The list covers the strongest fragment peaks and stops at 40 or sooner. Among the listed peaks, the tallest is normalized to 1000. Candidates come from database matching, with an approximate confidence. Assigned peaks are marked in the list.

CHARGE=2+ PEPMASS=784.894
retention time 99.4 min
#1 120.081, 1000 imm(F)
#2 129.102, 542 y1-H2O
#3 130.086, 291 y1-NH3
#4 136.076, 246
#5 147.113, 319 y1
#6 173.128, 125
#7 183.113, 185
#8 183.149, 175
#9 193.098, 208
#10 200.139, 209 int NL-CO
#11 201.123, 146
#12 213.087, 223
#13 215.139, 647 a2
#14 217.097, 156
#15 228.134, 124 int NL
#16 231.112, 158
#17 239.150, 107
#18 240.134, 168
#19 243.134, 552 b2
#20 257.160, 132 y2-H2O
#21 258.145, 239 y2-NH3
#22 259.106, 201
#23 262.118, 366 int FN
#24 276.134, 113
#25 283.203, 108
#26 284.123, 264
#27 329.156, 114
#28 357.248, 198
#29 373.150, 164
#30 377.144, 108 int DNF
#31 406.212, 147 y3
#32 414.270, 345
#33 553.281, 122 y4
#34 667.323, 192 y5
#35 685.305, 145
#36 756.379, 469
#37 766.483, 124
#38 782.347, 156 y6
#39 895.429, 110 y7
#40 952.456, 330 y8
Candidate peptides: {"IEFNLGLDNFMQK": "99%"}
Mods: none
Elemental formula: C71H109N17O21S
Theoretical neutral mass: 1567.7705 Da
Explained intensity: 57%
Bonds covered: 8 of 12
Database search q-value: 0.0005
Source protein: Sulfatase family protein (BG04_4326, A0A0B6AP28)
Location: 36-48
Protein's organism: Priestia megaterium
Residues the ladder does not order: I1-E2, F3-L5, M11-Q12

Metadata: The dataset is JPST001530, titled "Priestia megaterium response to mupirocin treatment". Species: Priestia megaterium NBRC 15308 = ATCC 14581. The sample: strain: NBRC 15308 (ATCC 14581). Enzyme used for proteolysis: trypsin. Measured on Q Exactive.